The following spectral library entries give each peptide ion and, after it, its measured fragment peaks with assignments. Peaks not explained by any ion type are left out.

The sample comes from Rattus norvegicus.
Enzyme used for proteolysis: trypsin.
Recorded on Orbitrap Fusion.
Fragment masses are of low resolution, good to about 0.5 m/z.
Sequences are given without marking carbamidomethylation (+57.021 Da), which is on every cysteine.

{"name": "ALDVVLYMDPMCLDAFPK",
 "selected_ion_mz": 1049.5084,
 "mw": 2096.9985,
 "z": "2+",
 "msms": [[300.17, 999, "b3"], [399.25, 468, "b4"], [244.18, 369, "y2"], [371.25, 347, "a4"], [1078.57, 317, "y9"], [185.17, 262, "b2"], [498.25, 218, "b5"], [1079.56, 189, "y9+i"], [391.24, 154, "y3"], [157.10, 153, "a2"], [462.25, 106, "y4"], [400.19, 104, "b4+i"], [136.14, 94, "imm Y"], [577.31, 94, "y5"], [1324.67, 79, "y11"], [147.12, 78, "y1"], [470.26, 78, "a5"], [226.17, 75, "y2-18"], [850.40, 71, "y7"], [381.26, 65, "b4-18"], [690.43, 63, "y6"]]}
Probability correct: 0.99